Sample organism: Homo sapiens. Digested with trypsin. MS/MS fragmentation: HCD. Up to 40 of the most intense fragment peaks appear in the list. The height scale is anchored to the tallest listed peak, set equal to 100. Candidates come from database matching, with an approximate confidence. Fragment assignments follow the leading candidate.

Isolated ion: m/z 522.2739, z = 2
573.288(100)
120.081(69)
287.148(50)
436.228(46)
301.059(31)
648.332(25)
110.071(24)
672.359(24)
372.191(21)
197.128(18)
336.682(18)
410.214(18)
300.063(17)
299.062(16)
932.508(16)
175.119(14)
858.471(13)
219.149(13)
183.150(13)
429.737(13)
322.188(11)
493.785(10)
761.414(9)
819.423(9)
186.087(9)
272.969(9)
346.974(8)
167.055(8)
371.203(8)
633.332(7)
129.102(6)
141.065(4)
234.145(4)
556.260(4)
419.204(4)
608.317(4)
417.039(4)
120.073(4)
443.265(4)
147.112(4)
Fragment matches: 175.119 y1+ +R, 322.188 y2+ +F, 436.228 y3+ +N, 573.288 y4+ +H, 287.148 y4++, 672.359 y5+ +V, 336.682 y5++, 819.423 y6+ +F, 410.214 y6++, 932.508 y7+ +I, 372.191 b3+ +[Gln->pyro-Glu]-QIF, 608.317 b5+ +VH, 419.204 y3-NH3+, 556.260 y4-NH3+, 197.128 a2+, 110.071 H immonium, 120.081 F immonium
Candidate peptides:
1. [Gln->pyro-Glu]-QIFVHNFR: 99%
Error: -1.5 ppm; Share of listed intensity explained: 66%; Bond coverage: 7 of 7; Measured neutral mass: 1042.533 Da; Order not shown by the fragments: none